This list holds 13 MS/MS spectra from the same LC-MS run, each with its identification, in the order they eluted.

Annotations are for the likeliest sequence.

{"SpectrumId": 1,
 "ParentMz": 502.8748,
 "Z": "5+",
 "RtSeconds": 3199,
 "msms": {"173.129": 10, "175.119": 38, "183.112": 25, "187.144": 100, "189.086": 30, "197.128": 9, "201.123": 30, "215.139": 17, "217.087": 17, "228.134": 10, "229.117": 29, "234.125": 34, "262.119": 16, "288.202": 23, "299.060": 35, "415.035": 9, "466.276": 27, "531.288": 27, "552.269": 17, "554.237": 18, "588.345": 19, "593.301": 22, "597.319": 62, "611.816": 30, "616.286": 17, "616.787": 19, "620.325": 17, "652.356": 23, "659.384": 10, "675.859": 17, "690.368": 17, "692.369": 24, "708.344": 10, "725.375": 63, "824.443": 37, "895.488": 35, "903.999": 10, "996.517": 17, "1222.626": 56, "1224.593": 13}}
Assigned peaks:
* 175.12 = y1
* 466.28 = y3
* 597.32 = y4
* 725.38 = y5
* 824.44 = y6
* 895.49 = y7
* 996.52 = y8
* 1222.63 = y10
* 611.82 = y10^2
* 675.86 = y11^2
* 904.00 = y15^2
* 229.12 = b2
* 708.34 = y5-NH3
* 201.12 = a2
* 187.14 = int(TI-CO)
* 197.13 = int(TI-H2O)
* 215.14 = int(TI)
* 228.13 = int(IN)
* 234.13 = int(NF-CO)
* 262.12 = int(NF)
Matches:
* IDTINFQTVKKPETAVQMYKR	very high, 99%
Modifications: none | Elemental formula: C112H184N30O33S | From protein: Oligopeptide ABC transporter, substrate-binding protein OppA (oppA, Q8DW25) | Residues: 246-266 | Observed mass: 2509.338 Da

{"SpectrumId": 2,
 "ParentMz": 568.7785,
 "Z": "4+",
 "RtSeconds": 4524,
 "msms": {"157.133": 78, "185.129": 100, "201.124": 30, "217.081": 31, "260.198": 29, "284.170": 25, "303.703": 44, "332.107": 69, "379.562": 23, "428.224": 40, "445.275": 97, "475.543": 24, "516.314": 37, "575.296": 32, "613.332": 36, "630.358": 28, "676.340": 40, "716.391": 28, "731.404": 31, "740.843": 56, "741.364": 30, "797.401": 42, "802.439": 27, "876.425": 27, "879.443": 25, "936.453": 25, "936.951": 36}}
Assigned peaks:
* 284.17 = y2
* 428.22 = y4
* 575.30 = y5
* 676.34 = y6
* 797.40 = y14^2
* 936.45 = y16^2
* 185.13 = b2
* 876.43 = y8-H2O
* 157.13 = a2
* 332.11 = int(TDD)
* 936.95 = y16^2 M+1
Matches:
* IATDDYLTDRVDFATFSGHK	high, 90%
Modifications: none | Elemental formula: C101H150N26O34 | From protein: Cysteine desulfurase (IGS65_003920, A0AAX1K561) | Residues: 183-202 | Observed mass: 2271.085 Da

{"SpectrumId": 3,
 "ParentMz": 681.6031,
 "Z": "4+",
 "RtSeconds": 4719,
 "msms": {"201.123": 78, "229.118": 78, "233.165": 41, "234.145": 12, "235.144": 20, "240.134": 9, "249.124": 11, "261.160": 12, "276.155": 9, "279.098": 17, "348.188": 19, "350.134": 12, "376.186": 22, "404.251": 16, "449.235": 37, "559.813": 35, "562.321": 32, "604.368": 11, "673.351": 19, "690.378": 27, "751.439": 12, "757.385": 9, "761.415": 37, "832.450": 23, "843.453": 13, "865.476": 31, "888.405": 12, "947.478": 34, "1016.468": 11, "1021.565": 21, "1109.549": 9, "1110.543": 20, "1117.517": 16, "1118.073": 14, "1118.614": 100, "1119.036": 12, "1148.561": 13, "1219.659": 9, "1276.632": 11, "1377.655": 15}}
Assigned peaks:
* 276.16 = y2
* 404.25 = y3
* 604.37 = y5
* 751.44 = y6
* 865.48 = y7
* 1021.57 = y9
* 1118.61 = y10
* 559.81 = y10^2
* 1219.66 = y11
* 1118.07 = y20^2
* 229.12 = b2
* 376.19 = b3
* 1109.55 = y20-NH3^2
* 201.12 = a2
* 348.19 = a3
* 233.17 = int(FL-CO)
* 261.16 = int(FL)
Matches:
* VEFLDTTLRDGEQTPGVNFSIKEK	high, 90%
Modifications: none | Elemental formula: C120H191N31O41 | From protein: 2-isopropylmalate synthase (leuA, A0AAX1K392) | Residues: 4-27 | Observed mass: 2722.383 Da

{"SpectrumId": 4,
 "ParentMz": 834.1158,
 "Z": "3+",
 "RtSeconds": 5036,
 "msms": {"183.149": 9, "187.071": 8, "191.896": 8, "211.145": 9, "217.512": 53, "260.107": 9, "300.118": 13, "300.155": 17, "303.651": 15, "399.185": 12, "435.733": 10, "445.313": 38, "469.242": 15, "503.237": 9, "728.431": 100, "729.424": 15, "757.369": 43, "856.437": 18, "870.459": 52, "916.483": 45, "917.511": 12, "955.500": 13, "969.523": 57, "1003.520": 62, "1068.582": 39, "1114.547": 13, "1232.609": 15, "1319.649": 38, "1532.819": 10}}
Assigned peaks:
* 445.31 = y4
* 728.43 = y7
* 916.48 = y9
* 1003.52 = y10
* 1232.61 = y12
* 1319.65 = y13
* 211.15 = b2
* 757.37 = b8
* 870.46 = b9
* 969.52 = b10
* 1068.58 = b11
* 1114.55 = y11-NH3
* 183.15 = a2
* 187.07 = int(AD)
* 300.12 = int(PSD)
* 399.19 = int(PSDV)
* 469.24 = int(PADGK)
Matches:
* IPSDVTSGIVVLSTQSGMPADGKLK	high, 85%
Modifications: none | Elemental formula: C108H186N28O37S | From protein: Serine protease HtrA (htrA, Q8DRQ6) | Residues: 320-344 | Observed mass: 2499.326 Da

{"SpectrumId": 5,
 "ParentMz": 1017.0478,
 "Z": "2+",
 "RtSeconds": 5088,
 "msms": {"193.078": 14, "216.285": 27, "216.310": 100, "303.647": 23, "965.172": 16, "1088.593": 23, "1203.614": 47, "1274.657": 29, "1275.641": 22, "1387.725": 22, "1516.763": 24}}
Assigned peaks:
* 1088.59 = y10
* 1203.61 = y11
* 1274.66 = y12
* 1387.73 = y13
* 1516.76 = y14
Matches:
* FIQKELADAAVSTIEIER	high, 90%
Modifications: none | Elemental formula: C90H149N23O30 | From protein: Small ribosomal subunit protein uS3 (rpsC, P59186) | Residues: 41-58 | Observed mass: 2032.081 Da

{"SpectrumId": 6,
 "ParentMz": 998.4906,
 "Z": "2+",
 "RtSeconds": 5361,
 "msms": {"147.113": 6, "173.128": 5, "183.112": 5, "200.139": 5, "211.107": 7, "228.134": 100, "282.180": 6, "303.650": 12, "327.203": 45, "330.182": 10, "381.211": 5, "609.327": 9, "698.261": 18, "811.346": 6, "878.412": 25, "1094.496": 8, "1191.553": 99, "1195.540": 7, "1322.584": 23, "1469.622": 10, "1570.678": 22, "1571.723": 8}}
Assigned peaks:
* 147.11 = y1
* 381.21 = y3
* 609.33 = y5
* 878.41 = y8
* 1094.50 = y10
* 1191.55 = y11
* 1322.58 = y12
* 228.13 = b2
* 327.20 = b3
* 211.11 = b2-NH3
* 200.14 = a2
Matches:
* VQVVTFMPSEGPDDLYAK	very high, 99%
Modifications: none | Elemental formula: C90H138N20O29S | From protein: PTS system mannose-specific EIIAB component (IGS65_009095, A0AAX1K2V9) | Residues: 31-48 | Observed mass: 1994.967 Da

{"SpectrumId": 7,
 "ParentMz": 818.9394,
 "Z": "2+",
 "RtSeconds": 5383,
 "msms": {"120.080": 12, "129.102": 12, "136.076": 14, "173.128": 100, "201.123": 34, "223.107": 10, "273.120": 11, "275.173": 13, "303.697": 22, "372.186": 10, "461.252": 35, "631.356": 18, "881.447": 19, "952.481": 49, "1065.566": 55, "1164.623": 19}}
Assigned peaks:
* 275.17 = y3
* 461.25 = y4
* 631.36 = y6
* 881.45 = y8
* 952.48 = y9
* 1065.57 = y10
* 1164.62 = y11
* 201.12 = b2
* 372.19 = b4
* 129.10 = y1-H2O
* 173.13 = a2
* 273.12 = int(GNT)
* 136.08 = immonium Y
Matches:
* TVGNTVLASYGLWAGK	very high, 99%
Modifications: none | Elemental formula: C75H117N19O22 | Observed mass: 1635.864 Da

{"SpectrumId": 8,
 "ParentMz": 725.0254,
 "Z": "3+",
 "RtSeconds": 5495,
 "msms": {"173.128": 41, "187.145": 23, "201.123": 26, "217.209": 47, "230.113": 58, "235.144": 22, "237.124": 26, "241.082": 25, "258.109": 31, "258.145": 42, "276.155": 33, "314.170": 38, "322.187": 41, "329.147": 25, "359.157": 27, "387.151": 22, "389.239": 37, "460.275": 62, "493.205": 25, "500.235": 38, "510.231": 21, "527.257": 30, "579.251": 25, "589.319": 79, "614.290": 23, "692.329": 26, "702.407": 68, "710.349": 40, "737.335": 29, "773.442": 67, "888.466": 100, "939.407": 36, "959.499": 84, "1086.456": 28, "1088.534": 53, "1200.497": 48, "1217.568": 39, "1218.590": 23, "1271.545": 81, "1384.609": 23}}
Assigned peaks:
* 276.16 = y2
* 389.24 = y3
* 460.28 = y4
* 589.32 = y5
* 702.41 = y6
* 773.44 = y7
* 888.47 = y8
* 959.50 = y9
* 1088.53 = y10
* 1217.57 = y11
* 527.26 = b5
* 614.29 = b6
* 258.15 = y2-H2O
* 510.23 = b5-NH3
* 710.35 = b7-NH3
* 173.13 = int(SI-CO)
* 201.12 = int(SI)
* 230.11 = int(TQ)
* 258.11 = int(QE)
* 314.17 = int(AIE)
* 359.16 = int(TQE)
* 387.15 = int(QEE)
Matches:
* LGNNQSITQEEADAIEAIEK	very high, 99%
Modifications: none | Elemental formula: C90H149N25O37 | From protein: PTS sugar transporter subunit IIB (IGS65_008840, A0AAX1K2C7) | Residues: 118-137 | Observed mass: 2172.054 Da

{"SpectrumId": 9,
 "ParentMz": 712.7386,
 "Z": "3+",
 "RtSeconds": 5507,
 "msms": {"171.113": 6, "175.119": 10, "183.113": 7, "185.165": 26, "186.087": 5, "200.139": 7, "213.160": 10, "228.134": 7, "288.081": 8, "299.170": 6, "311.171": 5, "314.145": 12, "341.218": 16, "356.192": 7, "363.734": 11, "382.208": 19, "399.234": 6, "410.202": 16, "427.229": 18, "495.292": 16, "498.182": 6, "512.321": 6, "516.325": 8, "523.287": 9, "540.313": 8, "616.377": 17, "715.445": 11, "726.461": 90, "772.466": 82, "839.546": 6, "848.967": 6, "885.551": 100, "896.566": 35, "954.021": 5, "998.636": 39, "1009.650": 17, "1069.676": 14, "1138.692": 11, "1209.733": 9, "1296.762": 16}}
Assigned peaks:
* 175.12 = y1
* 516.33 = y4
* 726.46 = y6
* 363.73 = y6^2
* 839.55 = y7
* 896.57 = y8
* 1009.65 = y9
* 1138.69 = y10
* 1209.73 = y11
* 1296.76 = y12
* 848.97 = y16^2
* 213.16 = b2
* 341.22 = b3
* 954.02 = y18-NH3^2
* 185.17 = a2
* 288.08 = int(GDD)
Matches:
* LVQVGDDISAELGIPIVNKR	very high, 99%
Modifications: none | Elemental formula: C94H162N26O30 | From protein: UPF0210 protein SMU_73 (SMU_73, Q8DWH7) | Residues: 55-74 | Observed mass: 2135.194 Da
Looks chimeric with: LGANAILGVSIAVAR/2 at m/z 712.93, with b2 171.11, b4 356.19, b5 427.23, b6 540.31, y6 616.38, y7 715.45, y8 772.47, y9 885.55, y10 998.64, y11 1069.68

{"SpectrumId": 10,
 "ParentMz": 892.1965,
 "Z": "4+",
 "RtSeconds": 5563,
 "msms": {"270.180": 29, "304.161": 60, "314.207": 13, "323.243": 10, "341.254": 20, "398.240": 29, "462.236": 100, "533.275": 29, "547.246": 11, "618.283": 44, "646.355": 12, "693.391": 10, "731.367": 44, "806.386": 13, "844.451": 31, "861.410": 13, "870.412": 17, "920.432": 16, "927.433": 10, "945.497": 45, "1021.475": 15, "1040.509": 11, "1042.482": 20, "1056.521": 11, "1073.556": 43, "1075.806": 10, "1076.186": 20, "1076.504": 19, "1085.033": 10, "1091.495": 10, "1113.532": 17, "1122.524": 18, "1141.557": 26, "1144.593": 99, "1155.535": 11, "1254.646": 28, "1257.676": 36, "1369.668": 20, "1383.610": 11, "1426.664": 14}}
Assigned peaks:
* 304.16 = y2
* 547.25 = y4
* 618.28 = y5
* 731.37 = y6
* 844.45 = y7
* 945.50 = y8
* 1073.56 = y9
* 1144.59 = y10
* 1257.68 = y11
* 693.39 = y12^2
* 1085.03 = y18^2
* 1113.53 = y29^3
* 341.25 = b3
* 1056.52 = y9-NH3
* 1141.56 = y19-H2O^2
* 323.24 = b3-H2O
Matches:
* VKLTSDAQTGHQMTYQEFDKIAQTLIAQDER	high, 90%
Modifications: none | Elemental formula: C153H245N43O53S | From protein: Levansucrase (ftf, P11701) | Residues: 182-212 | Observed mass: 3564.757 Da

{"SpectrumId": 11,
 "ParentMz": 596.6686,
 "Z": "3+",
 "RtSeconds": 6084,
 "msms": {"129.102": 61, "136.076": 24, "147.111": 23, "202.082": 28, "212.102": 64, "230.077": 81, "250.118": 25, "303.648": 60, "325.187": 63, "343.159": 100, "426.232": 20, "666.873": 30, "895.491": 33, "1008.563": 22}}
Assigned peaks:
* 147.11 = y1
* 895.49 = y8
* 1008.56 = y9
* 666.87 = y12^2
* 230.08 = b2
* 343.16 = b3
* 129.10 = y1-H2O
* 202.08 = a2
* 212.10 = int(PN)
* 325.19 = int(IPN)
* 136.08 = immonium Y
Matches:
* NDLIPNLLETVKGYAK	high, 90%
Modifications: none | Elemental formula: C81H134N20O25 | From protein: LemA family protein (lemA, Q93D94) | Residues: 46-61 | Observed mass: 1786.984 Da

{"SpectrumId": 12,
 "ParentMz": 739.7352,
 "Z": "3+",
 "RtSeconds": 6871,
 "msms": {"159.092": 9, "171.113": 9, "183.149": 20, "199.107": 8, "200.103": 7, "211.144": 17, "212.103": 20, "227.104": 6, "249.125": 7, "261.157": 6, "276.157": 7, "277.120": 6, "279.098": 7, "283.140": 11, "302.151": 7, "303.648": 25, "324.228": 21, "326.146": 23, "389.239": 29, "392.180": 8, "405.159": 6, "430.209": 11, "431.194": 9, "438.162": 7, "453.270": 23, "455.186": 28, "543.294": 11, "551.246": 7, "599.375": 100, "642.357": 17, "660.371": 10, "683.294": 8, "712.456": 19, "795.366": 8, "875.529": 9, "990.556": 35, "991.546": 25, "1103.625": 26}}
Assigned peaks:
* 276.16 = y2
* 389.24 = y3
* 599.38 = y5
* 712.46 = y6
* 875.53 = y7
* 990.56 = y8
* 1103.63 = y9
* 200.10 = b2
* 660.37 = b6
* 283.14 = b3-H2O
* 430.21 = b4-H2O
* 431.19 = b4-NH3
* 543.29 = b5-H2O
* 642.36 = b6-H2O
* 183.15 = int(IP-CO)
* 211.14 = int(IP)
* 212.10 = int(PN)
* 249.13 = int(TF)
* 261.16 = int(FI)
* 279.10 = int(DY)
* 324.23 = int(IPI)
* 326.15 = int(PNN)
* 392.18 = int(IDY)
* 453.27 = int(PILE)
* 455.19 = int(PNNE)
* 683.29 = int(PNNEID)
Matches:
* QATFIVPNNEIDYIPILEK	very high, 99%
Modifications: none | Elemental formula: C103H161N23O31 | From protein: DUF4956 domain-containing protein (IGS65_008900, A0AAX1K2W4) | Residues: 146-164 | Observed mass: 2216.184 Da

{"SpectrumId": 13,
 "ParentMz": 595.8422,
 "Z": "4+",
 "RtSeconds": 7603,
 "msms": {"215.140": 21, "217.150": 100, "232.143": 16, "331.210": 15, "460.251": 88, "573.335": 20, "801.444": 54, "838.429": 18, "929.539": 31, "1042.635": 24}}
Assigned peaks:
* 232.14 = y2
* 331.21 = y3
* 460.25 = y4
* 573.34 = y5
* 801.44 = y7
* 929.54 = y8
* 1042.64 = y9
* 838.43 = b8-H2O
* 215.14 = a2
Matches:
* ELIKDEAGIQQIIKDLIEVGR	high, 90%
Modifications: none | Elemental formula: C105H182N28O34 | From protein: DNA polymerase III PolC-type (polC, Q8DWE0) | Residues: 709-729 | Observed mass: 2379.340 Da

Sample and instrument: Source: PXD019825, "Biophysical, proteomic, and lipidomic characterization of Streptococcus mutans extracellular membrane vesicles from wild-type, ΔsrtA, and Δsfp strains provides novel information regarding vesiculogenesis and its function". Sample source (organism): Streptococcus mutans serotype C. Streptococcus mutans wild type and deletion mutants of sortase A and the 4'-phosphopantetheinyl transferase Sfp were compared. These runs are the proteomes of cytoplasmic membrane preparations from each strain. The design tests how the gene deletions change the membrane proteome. Sample conditions: material: cytoplasmic membrane; medium: Terleckyj defined medium; genotype: sfp deletion. Proteins were cut into peptides with trypsin. Spectrometer: Q Exactive HF.